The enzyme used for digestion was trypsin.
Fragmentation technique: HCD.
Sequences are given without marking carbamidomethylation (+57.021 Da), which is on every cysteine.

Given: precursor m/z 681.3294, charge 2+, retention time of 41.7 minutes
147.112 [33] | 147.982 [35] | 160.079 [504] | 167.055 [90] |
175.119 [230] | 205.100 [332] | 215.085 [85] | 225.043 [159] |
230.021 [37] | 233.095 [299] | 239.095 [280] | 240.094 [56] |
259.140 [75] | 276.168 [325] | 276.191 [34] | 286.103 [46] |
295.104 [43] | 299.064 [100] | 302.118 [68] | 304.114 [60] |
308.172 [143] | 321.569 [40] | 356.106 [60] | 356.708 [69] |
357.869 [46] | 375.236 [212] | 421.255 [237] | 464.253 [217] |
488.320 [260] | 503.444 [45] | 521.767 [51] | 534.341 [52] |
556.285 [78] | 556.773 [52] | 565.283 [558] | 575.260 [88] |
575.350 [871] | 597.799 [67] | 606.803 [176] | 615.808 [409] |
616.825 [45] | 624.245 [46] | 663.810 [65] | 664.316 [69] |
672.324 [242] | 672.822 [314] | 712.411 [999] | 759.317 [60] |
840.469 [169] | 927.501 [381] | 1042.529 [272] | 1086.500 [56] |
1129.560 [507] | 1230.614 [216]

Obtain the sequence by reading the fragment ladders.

The precursor at m/z 681.3294, charge 2+, has a neutral mass of 1360.644 Da.

Here is the y series, read from the C-terminus and starting from water plus a proton (19.018):
y1 175.119: +156.101 = R
y2 276.168: +101.049 = T
y3 375.236: +99.068 = V
y4 488.320: +113.084 = L/I
y5 575.350: +87.030 = S
y6 712.411: +137.061 = H
y7 840.469: +128.058 = Q
y8 927.501: +87.032 = S
y9 1042.529: +115.028 = D
y10 1129.560: +87.031 = S
y11 1230.614: +101.054 = T
Subtract the last y ion from the whole peptide (MH+): 131.04 = M

b ladder from the N-terminus, baseline proton = 1.007:
b2 233.095: +232.088 = a gap that fits M + T (order open)
b 1086.500: +853.405 = a gap of unknown composition
End of the b ladder to MH+ - H2O: 257.14 = a gap that fits E + K, or R + T (order open)

The match is MTSDSQHSLVTR (calculated mass 1360.641 Da). These steps cannot tell L from I.

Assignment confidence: 99%
Marked peaks:
- 175.119: y1
- 276.168: y2
- 375.236: y3
- 488.320: y4
- 575.350: y5
- 712.411: y6
- 356.708: y6^2
- 840.469: y7
- 927.501: y8
- 464.253: y8^2
- 1042.529: y9
- 521.767: y9^2
- 1129.560: y10
- 565.283: y10^2
- 1230.614: y11
- 615.808: y11^2
- 233.095: b2
- 1086.500: b10
- 259.140: y2-NH3
- 556.285: y10-H2O^2
- 556.773: y10-NH3^2
- 606.803: y11-H2O^2
- 215.085: b2-H2O
- 302.118: b3-H2O
- 205.100: a2
- 672.324: p-H2O^2
- 672.822: p-NH3^2
- 286.103: internal TSD-H2O
- 304.114: internal TSD